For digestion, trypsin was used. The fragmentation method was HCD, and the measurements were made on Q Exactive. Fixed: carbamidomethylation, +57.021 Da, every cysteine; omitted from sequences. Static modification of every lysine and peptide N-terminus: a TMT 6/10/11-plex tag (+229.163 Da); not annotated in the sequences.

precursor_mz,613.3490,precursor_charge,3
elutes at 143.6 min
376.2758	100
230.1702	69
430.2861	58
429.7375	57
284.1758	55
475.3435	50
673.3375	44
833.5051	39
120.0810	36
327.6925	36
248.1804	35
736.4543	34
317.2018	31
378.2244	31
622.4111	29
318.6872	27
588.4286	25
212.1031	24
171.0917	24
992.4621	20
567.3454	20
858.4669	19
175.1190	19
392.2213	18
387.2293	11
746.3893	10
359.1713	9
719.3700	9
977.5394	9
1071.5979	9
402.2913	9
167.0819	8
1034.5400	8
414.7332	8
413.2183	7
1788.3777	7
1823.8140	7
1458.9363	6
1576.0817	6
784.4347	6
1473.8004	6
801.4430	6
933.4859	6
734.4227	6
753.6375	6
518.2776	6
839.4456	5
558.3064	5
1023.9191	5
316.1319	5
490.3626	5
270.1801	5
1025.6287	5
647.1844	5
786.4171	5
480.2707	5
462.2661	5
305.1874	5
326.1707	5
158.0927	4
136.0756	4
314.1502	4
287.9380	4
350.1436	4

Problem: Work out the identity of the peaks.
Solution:
  376.2758 y1
  475.3435 y2
  622.4111 y3
  736.4543 y4
  833.5051 y5
  317.2018 b1
  430.2861 b2
  567.3454 b3
  284.1758 b3(2+)
  327.6925 b4(2+)
  801.4430 b5
  858.4669 b6
  429.7375 b6(2+)
  318.6872 b4-H2O(2+)
  392.2213 b5-H2O(2+)
  402.2913 a2
  212.1031 int. PN
  359.1713 int. FPN
  120.0810 Imm-F
  230.1702 intact tag

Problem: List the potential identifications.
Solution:
1. SIHSFGFPNFVK - secure

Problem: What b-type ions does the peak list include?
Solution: b1, b2, b3, b4, b5 and b6.

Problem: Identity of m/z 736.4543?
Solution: m/z 736.4543: y4, the last 4 residues (NFVK), charge 1+.

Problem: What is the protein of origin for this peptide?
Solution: Macrophage metalloelastase (MMP12, P39900), residues 367 to 378.